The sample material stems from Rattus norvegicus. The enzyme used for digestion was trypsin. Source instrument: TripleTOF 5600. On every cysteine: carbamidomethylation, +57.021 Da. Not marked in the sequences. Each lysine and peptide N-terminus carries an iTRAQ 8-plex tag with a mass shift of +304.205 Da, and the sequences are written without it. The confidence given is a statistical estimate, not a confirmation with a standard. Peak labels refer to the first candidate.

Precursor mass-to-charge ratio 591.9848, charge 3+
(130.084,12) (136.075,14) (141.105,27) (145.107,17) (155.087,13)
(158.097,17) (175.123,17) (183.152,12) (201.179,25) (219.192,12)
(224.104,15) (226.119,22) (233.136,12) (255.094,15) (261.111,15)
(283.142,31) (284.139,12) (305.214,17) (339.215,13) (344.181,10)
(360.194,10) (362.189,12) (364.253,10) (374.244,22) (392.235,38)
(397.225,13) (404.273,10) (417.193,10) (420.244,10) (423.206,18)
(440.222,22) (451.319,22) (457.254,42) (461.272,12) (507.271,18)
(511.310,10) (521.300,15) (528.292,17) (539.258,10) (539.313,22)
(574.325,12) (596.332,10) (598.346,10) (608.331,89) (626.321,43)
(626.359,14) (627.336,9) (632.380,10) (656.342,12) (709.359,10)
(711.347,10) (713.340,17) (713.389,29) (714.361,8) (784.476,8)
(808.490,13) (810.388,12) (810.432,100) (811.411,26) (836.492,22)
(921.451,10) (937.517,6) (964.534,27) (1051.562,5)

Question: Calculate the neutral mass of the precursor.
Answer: First m/z − 1.00728, then × 3: 1772.933 Da.

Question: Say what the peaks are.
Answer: internal-QPG = 283.142; intact tag = 305.214; y3 = 360.194; a1 = 364.253; y4-17 = 440.222; y4 = 457.254; a2 = 511.310; b2-18 = 521.300; y5 = 528.292; b2 = 539.313; a3 = 598.346; b3-18 = 608.331; y6 = 656.342; a5 = 808.490; y8 = 810.432; b5 = 836.492; y9-17 = 921.451; b6 = 964.534; y10 = 1051.562

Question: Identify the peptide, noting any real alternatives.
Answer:
1. SFSPLQPGQAPQGR (99%)

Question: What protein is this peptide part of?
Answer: Autophagy-related protein 9A (Atg9a, Q5FWU3), residues 654 to 667 (shared; other genes: 1).

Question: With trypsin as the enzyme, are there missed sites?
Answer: The peptide contains none.

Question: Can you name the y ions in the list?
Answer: y3, y4, y5, y6, y8 and y10.